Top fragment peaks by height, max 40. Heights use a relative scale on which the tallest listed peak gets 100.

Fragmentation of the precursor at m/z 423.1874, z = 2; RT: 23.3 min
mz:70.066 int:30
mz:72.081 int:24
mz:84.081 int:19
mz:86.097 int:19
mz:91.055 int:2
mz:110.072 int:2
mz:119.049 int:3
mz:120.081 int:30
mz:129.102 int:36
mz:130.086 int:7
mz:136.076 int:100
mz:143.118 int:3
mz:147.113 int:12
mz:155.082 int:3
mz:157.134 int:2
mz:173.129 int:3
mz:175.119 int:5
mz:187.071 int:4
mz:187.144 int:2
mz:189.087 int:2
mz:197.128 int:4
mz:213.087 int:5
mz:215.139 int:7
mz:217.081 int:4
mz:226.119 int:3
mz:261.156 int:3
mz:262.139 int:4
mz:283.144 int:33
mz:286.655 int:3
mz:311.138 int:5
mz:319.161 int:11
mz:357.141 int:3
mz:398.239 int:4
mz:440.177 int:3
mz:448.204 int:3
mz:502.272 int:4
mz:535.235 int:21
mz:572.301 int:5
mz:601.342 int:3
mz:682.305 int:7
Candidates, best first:
1. YFSEGDK (prob. 0.99)
Chemical formula: C38H52N8O14
Theoretical neutral mass: 844.3603 Da
Cleavages seen: 6 of 6
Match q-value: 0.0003
Protein match: Inosine-5'-monophosphate dehydrogenase 1 (Impdh1, P50096)
Location: 430-436
Neutral mass: 844.360 Da
Matched peaks: K-NH3 immonium (84.081); F immonium (120.081); y1-H2O (129.102); y1-NH3 (130.086); Y immonium (136.076); y1 (147.113); int EG (187.071); int SE-CO (189.087); int SE (217.081); y2 (262.139); a2 (283.144); b2 (311.138); y3 (319.161); y4 (448.204); y5 (535.235); y6 (682.305)

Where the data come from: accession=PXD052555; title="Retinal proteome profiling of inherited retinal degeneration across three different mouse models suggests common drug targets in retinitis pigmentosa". Material from Mus musculus was analysed. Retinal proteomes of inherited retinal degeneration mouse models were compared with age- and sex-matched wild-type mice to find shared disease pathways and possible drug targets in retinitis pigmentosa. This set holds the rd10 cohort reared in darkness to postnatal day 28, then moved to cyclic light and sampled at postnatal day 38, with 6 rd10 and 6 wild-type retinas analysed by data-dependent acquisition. Frozen retinas ground in liquid nitrogen, lysed in SDC buffer, reduced with TCEP, alkylated with chloroacetamide, digested with Lys-C and trypsin, desalted on C18; label-free DDA LC-MS/MS on Q Exactive, MaxQuant/MaxLFQ quantification. Recorded for this sample: material: retina; genotype: wild type; health: healthy; time: postnatal day 38; setting: dark rearing to postnatal day 28, then cyclic light rearing for 9 days; sex: male. Protein cleavage by trypsin. Mass spectrometer Q Exactive, fragmentation HCD.